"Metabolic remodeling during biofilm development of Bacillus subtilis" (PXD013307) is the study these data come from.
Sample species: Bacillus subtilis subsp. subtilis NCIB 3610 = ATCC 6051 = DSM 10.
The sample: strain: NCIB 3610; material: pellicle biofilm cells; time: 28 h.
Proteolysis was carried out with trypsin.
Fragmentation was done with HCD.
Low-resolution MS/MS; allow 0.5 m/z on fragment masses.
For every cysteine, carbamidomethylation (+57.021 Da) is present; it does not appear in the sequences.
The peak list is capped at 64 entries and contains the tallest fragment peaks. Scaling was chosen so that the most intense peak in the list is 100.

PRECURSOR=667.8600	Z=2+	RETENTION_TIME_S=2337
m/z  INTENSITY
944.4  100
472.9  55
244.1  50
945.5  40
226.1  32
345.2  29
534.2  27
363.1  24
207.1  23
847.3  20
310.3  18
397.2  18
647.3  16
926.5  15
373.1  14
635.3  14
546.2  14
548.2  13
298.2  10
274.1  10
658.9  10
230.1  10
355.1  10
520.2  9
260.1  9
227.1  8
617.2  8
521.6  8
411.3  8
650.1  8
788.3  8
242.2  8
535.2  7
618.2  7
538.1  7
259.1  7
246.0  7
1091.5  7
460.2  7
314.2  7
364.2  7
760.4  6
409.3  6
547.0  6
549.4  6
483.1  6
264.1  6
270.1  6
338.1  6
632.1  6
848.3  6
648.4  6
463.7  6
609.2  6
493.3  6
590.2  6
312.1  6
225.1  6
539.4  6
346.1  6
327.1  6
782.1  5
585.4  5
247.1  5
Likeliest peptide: VGSFPSILHSYK
Conf.: firm
Mods: none | Error: +1.8 ppm | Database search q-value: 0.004 | Species: Bacillus subtilis | Order taken from the database: V1-S3, Y11-K12
Ions assigned:
- 226.1: b3-18
- 244.1: b3
- 310.3: y2
- 363.1: a4
- 373.1: b4-18
- 397.2: y3
- 460.2: a5
- 472.9: y8^2+
- 534.2: y4
- 535.2: y4 isotope
- 546.2: y9^2+
- 647.3: y5
- 648.4: y5 isotope
- 658.9: parent-18^2+
- 760.4: y6
- 847.3: y7
- 848.3: y7 isotope
- 926.5: y8-18
- 944.4: y8
- 945.5: y8 isotope
- 1091.5: y9